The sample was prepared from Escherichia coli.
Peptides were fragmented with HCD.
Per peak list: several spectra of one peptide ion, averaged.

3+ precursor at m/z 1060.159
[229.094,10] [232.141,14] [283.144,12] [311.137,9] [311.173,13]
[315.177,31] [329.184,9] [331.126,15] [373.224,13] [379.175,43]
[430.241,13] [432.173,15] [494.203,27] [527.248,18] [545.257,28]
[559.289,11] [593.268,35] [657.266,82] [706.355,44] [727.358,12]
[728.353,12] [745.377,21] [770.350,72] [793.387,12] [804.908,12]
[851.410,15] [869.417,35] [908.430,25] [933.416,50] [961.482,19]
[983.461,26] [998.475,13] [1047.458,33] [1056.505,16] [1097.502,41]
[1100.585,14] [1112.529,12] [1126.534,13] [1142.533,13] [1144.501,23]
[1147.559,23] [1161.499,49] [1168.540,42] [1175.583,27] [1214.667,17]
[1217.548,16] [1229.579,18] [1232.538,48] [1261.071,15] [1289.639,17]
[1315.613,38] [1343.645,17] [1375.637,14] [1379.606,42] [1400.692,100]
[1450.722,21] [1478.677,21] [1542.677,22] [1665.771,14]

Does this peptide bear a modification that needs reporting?
Yes. To be listed: oxidation on M24.

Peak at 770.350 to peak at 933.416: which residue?
The two peaks differ by 163.066; this matches tyrosine (Y), residue mass 163.063.

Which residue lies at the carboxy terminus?
Arginine (R).

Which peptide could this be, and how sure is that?
LTNTDLSFGPFKEWYFANNYIYDM[Oxidation]GR (confidence 99%)

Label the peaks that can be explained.
232.141 = y2+ +GR, 379.175 = y3+ +M[Oxidation], 494.203 = y4+ +D, 657.266 = y5+ +Y, 770.350 = y6+ +I, 933.416 = y7+ +Y, 1047.458 = y8+ +N, 1161.499 = y9+ +N, 1232.538 = y10+ +A, 1379.606 = y11+ +F, 1542.677 = y12+ +Y, 1217.548 = y19++, 1261.071 = y20++ +S, 329.184 = b3+ +LTN, 545.257 = b5+ +TD, 745.377 = b7+ +LS, 1450.722 = b13+, 315.177 = y3-CH4SO+, 593.268 = y5-CH4SO+, 706.355 = y6-CH4SO+, 869.417 = y7-CH4SO+, 983.461 = y8-CH4SO+, 1097.502 = y9-CH4SO+, 1168.540 = y10-CH4SO+, 1315.613 = y11-CH4SO+, 1478.677 = y12-CH4SO+, 311.173 = b3-H2O+, 527.248 = b5-H2O+, 727.358 = b7-H2O+, 728.353 = b7-NH3+, 1175.583 = b11-H2O+, 229.094 = internal NN, 283.144 = internal YF-CO, 311.137 = internal YF, 331.126 = internal NTD, 373.224 = internal PFK, 430.241 = internal GPFK, 432.173 = internal TNTD, 851.410 = internal PFKEWY

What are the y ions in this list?
y2, y3, y4, y5, y6, y7, y8, y9, y10, y11, y12, y19 and y20.

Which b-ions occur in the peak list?
b3, b5, b7 and b13.

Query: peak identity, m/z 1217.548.
Identity of m/z 1217.548: y19++ - the last 19 residues (FGPFKEWYFANNYIYDMGR), charge 2+.